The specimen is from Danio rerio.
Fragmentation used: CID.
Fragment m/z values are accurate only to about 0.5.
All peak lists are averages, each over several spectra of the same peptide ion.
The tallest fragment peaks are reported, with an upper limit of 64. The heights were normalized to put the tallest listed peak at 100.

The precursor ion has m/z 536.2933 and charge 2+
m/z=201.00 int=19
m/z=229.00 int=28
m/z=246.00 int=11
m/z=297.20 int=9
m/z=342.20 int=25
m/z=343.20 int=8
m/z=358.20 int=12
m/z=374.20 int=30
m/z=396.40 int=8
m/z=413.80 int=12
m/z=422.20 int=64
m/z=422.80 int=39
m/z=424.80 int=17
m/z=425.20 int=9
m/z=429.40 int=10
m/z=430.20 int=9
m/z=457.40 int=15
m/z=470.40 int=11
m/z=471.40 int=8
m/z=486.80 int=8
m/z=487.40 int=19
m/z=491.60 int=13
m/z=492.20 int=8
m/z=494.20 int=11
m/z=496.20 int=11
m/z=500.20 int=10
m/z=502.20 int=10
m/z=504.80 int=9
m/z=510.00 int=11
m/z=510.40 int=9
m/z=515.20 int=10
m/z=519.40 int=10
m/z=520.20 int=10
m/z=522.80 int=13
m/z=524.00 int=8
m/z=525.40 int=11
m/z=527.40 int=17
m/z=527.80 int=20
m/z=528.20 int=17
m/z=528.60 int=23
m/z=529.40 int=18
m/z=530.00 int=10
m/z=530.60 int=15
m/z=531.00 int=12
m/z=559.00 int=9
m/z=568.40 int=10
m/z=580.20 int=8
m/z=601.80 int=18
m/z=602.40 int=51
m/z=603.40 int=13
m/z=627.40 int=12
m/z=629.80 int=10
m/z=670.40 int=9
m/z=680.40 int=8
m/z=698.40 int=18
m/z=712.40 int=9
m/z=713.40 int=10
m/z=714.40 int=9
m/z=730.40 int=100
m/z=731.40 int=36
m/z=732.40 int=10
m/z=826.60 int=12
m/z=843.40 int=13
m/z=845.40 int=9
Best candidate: DLIQDIQAR (0.99)
Elemental formula: C45H78N14O16; Calculated mass: 1070.5720 Da; Intensity explained: 44%; Cleavages seen: 6 of 8
Ion assignments: 246.00 [y2] | 374.20 [y3] | 487.40 [y4] | 602.40 [y5] | 730.40 [y6] | 843.40 [y7] | 422.20 [y7++] | 229.00 [b2] | 342.20 [b3] | 698.40 [b6] | 680.40 [b6-H2O] | 201.00 [a2] | 527.40 [precursor-H2O++] | 603.40 [y5 isotope] | 731.40 [y6 isotope]